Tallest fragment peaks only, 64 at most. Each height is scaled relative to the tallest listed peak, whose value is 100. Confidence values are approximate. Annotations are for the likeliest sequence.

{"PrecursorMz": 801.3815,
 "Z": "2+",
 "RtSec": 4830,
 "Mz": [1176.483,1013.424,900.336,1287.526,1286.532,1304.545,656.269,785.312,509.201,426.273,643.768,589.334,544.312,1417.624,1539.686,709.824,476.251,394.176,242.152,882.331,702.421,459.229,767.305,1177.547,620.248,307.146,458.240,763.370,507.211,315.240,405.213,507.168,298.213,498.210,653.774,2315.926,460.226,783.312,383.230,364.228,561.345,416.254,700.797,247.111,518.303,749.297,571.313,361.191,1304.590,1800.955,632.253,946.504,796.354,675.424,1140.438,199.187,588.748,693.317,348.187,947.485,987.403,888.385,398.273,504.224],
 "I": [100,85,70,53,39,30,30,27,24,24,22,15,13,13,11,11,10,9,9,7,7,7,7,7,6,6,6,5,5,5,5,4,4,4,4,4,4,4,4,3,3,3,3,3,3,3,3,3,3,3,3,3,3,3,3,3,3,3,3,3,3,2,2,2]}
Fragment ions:
internal LQ	242.152
b_3	298.213
y_2	307.146
y_3	394.176
a_4	398.273
internal LQY	405.213
b_4	426.273
y_8-H2O²⁺	498.210
internal DEFD	507.168
y_8²⁺	507.211
y_4	509.201
b_5-H2O	571.313
y_9²⁺	588.748
b_5	589.334
y_10-H2O²⁺	643.768
y_5	656.269
y_11-NH3²⁺	700.797
b_6	702.421
y_6-H2O	767.305
y_6	785.312
y_7-H2O	882.331
y_7	900.336
b_8	946.504
y_8	1013.424
y_9	1176.483
y_10-H2O	1286.532
y_10-NH3	1287.526
y_10	1304.545
y_11	1417.624
Peptide: ALLQYLDEFDSC[Carbamidomethyl]K
How sure: almost certain
Not ruled out: -
Theoretical neutral mass: 1600.7443 Da
Bonds covered: 10 of 12
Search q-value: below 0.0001
Order not fixed by the main ion series: A1-L2, C12-K13

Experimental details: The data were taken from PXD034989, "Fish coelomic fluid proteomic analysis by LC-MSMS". Proteins were proteolysed with trypsin. The mass spectrometer used for acquisition was timsTOF Pro.